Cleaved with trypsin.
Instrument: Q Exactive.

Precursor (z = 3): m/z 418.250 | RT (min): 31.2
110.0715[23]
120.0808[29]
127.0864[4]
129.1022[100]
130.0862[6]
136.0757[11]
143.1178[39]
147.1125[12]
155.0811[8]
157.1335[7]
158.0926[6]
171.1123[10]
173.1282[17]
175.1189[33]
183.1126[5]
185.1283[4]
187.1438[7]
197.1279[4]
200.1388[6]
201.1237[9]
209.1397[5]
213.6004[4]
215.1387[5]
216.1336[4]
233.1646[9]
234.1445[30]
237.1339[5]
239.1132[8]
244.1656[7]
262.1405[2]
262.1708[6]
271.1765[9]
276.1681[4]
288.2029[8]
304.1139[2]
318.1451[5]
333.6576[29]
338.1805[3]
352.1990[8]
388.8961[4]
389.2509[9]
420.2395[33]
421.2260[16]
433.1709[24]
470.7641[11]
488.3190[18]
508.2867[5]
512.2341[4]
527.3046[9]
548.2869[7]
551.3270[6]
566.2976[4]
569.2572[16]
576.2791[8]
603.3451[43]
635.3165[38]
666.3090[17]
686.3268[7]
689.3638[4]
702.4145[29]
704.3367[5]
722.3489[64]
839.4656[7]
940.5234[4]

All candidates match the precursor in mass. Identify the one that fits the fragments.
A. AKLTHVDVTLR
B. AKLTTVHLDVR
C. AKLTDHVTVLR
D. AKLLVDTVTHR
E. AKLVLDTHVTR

The answer is A.

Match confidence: very high, 99%
Peak annotations: imm H at 110.0715 | y1-17 at 158.0926 | y1 at 175.1189 | b2-17 at 183.1126 | b2 at 200.1388 | y2-17 at 271.1765 | b5^2 at 276.1681 | y2 at 288.2029 | int THV at 338.1805 | int LTH at 352.1990 | y3 at 389.2509 | y7^2 at 420.2395 | y8^2 at 470.7641 | y4 at 488.3190 | y9^2 at 527.3046 | b5 at 551.3270 | y5 at 603.3451 | y6 at 702.4145 | y7 at 839.4656 | y8 at 940.5234